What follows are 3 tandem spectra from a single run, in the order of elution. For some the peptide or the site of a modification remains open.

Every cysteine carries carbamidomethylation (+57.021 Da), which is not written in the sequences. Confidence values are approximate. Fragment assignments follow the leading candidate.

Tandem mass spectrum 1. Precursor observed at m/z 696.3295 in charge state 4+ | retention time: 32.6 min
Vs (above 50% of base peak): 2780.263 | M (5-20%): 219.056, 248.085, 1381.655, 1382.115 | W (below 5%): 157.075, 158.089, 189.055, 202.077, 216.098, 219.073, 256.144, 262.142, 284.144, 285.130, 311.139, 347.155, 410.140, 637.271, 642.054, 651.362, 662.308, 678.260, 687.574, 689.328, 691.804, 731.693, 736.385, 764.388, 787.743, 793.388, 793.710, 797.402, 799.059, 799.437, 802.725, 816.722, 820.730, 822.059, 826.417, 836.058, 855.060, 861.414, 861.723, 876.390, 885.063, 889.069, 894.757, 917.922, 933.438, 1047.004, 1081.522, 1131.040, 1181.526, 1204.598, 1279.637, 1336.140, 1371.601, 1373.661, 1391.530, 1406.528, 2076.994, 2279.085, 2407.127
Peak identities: nothing assigned
Best candidate: not identified

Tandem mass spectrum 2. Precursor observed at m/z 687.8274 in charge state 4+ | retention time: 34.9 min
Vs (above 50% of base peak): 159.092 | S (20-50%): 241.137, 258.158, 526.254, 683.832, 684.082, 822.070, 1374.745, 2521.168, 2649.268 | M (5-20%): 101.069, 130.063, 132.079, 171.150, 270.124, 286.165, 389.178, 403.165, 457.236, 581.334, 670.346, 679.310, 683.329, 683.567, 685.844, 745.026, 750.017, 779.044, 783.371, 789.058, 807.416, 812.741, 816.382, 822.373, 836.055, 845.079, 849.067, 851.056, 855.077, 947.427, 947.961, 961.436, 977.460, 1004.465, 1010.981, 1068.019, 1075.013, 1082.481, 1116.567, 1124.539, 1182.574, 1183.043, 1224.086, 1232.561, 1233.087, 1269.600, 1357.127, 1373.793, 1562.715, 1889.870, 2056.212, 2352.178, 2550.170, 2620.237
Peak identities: nothing assigned
Best candidate: unidentified

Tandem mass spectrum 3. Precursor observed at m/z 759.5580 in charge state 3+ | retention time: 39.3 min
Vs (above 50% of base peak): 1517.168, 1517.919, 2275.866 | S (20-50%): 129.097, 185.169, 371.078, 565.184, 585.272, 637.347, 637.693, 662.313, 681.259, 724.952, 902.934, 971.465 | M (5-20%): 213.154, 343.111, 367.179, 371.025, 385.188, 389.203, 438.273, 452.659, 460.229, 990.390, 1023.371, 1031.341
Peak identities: nothing assigned
Best candidate: no peptide assigned

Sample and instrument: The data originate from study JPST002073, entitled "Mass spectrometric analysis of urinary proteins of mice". Source species: Mus musculus. Experimental condition: material: urine. Proteolysis: trypsin. Instrument: TripleTOF 5600.